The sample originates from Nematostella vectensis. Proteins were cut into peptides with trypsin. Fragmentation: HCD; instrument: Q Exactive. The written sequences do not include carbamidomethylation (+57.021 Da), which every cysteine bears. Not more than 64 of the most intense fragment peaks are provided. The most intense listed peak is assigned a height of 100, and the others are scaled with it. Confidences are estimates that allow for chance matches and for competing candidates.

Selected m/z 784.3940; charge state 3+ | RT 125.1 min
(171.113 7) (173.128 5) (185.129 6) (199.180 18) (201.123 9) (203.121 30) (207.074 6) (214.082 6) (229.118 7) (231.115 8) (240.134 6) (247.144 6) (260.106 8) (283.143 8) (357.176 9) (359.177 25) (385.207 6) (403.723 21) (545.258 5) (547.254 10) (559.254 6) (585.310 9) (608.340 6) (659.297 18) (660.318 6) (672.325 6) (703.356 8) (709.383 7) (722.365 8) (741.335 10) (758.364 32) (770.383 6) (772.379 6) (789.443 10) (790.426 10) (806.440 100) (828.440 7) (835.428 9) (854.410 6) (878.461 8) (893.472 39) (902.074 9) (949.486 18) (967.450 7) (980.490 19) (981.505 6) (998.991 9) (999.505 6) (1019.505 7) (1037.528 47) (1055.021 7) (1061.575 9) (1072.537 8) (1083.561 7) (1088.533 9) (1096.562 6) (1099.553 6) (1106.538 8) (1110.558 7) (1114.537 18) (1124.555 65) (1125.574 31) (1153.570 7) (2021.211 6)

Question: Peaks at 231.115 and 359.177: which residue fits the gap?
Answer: The interval measures 128.062 and matches glutamine (Q), residue mass 128.059.

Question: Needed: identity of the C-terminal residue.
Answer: K, lysine.

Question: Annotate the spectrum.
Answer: 608.340 (y5); 709.383 (y6 +T); 806.440 (y7 +P); 403.723 (y7++); 893.472 (y8 +S); 980.490 (y9 +S); 1037.528 (y10 +G); 1124.555 (y11 +S); 231.115 (b2 +VM); 359.177 (b3 +Q); 545.258 (b4 +W); 659.297 (b5 +N); 758.364 (b6 +V); 1114.537 (b10); 1019.505 (y10-H2O); 1106.538 (y11-H2O); 741.335 (b6-NH3); 854.410 (b7-NH3); 203.121 (a2); 171.113 (internal GL); 173.128 (internal LS-CO); 185.129 (internal LA); 201.123 (internal LS); 260.106 (internal MQ); 357.176 (internal LADG); 547.254 (internal PTSNF)

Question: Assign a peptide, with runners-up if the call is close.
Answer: VMQWNVLADGLSGSSPTSNFIK 0.99

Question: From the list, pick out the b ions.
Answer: b2, b3, b4, b5, b6 and b10.